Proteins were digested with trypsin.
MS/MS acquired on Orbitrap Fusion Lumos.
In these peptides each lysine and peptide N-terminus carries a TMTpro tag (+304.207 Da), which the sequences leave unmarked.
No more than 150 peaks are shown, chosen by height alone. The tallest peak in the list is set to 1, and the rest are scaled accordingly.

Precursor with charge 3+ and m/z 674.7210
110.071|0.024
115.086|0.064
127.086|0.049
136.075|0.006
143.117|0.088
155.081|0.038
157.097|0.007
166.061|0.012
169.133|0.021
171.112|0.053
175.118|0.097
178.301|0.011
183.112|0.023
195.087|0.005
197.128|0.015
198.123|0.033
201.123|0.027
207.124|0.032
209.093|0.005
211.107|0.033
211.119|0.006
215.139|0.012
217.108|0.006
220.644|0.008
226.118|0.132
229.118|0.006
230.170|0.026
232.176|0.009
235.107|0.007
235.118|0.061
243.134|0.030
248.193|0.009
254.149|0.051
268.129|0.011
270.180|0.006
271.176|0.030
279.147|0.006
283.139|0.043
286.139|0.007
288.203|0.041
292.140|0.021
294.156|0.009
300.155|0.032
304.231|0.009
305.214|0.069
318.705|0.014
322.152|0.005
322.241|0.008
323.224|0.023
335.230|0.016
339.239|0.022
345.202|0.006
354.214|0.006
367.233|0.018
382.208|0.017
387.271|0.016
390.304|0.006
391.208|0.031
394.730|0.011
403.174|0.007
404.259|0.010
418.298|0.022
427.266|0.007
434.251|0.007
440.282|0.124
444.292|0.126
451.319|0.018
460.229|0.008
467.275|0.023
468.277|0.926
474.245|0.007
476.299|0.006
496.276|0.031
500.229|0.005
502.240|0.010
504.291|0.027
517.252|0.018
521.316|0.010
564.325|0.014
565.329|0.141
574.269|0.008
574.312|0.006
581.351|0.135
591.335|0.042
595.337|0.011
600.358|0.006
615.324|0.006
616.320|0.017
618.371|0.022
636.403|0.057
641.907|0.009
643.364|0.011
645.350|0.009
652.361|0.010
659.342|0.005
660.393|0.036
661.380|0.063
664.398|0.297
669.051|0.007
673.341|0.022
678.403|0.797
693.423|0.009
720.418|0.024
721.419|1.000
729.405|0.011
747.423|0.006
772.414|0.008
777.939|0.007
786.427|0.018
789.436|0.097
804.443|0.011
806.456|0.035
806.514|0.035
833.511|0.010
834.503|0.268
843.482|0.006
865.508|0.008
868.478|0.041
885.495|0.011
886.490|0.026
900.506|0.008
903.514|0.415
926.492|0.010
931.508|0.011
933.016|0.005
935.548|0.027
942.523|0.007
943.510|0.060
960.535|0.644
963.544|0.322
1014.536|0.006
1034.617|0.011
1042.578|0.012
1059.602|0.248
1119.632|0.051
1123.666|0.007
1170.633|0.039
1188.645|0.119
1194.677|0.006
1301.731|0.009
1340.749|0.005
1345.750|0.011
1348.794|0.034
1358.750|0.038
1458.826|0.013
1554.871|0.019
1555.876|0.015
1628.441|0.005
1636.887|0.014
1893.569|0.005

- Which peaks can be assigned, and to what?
  175.118  y1
288.203  y2
387.271  y3
444.292  y4
581.351  y5
678.403  y6
806.456  y7
903.514  y8
960.535  y9
1059.602  y10
1188.645  y11
1301.731  y12
1358.750  y13
1554.871  y15
777.939  y15++
468.277  b1
565.329  b2
664.398  b3
721.419  b4
834.503  b5
963.544  b6
1119.632  b8
271.176  y2-NH3
427.266  y4-NH3
564.325  y5-NH3
661.380  y6-NH3
789.436  y7-NH3
886.490  y8-NH3
943.510  y9-NH3
1042.578  y10-NH3
1170.633  y11-H2O
1340.749  y13-H2O
440.282  a1
636.403  a3
693.423  a4
935.548  a6
127.086  internal-GP-CO
143.117  internal-GI-CO
155.081  internal-GP
157.097  internal-VG
169.133  internal-PV-CO
171.112  internal-GI
195.087  internal-HG
197.128  internal-PV
198.123  internal-PQ-CO
201.123  internal-EV-CO
207.124  internal-PH-CO
211.107  internal-EV-H2O
215.139  internal-IE-CO
226.118  internal-PQ
229.118  internal-EV
235.118  internal-PH
243.134  internal-IE
254.149  internal-PVG
268.129  internal-EVG-H2O
270.180  internal-VGI
283.139  internal-GPQ
286.139  internal-EVG
292.140  internal-PHG
294.156  internal-HGV
300.155  internal-GIE
367.233  internal-PVGI
382.208  internal-VGPQ
391.208  internal-PHGV
460.229  internal-PQPH
496.276  internal-PVGIE
504.291  internal-PHGVL
517.252  internal-PQPHG
616.320  internal-PQPHGV
110.071  imm H
136.075  imm Y
305.214  cleaved tag
1555.876  y15 isotope

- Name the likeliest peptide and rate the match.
  YPVGIEVGPQPHGVLR
Reliability: secure, 99%
Not ruled out: none

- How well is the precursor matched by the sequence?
  +1.4 ppm, based on a calculated m/z of 674.7200.